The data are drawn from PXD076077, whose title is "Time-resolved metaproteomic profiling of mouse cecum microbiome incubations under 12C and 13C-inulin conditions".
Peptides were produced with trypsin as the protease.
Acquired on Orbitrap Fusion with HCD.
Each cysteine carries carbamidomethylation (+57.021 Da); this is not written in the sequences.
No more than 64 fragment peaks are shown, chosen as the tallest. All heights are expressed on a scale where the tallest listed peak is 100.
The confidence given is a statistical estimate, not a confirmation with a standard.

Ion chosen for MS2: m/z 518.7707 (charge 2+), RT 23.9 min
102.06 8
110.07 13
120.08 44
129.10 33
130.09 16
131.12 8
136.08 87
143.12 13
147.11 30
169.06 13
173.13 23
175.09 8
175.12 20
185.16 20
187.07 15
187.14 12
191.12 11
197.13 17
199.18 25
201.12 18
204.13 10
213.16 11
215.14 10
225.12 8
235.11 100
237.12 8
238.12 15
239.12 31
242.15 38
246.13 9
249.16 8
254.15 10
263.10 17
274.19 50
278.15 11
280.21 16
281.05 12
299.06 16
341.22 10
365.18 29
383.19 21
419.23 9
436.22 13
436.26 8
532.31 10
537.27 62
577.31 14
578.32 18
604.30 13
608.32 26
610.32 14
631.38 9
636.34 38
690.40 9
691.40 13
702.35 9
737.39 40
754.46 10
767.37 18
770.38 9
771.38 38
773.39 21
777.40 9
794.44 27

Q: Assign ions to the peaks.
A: a1 = 102.06, y1-H2O = 129.10, y1-NH3 = 130.09, y1 = 147.11, b2-H2O = 169.06, b2 = 187.07, y2 = 278.15, b4-H2O = 383.19, y4 = 436.22, y5 = 537.27, y6 = 636.34, y7 = 737.39

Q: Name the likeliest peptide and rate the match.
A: EGLTVTSAMK, probability 99%

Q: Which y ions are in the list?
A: y1, y2, y4, y5, y6 and y7.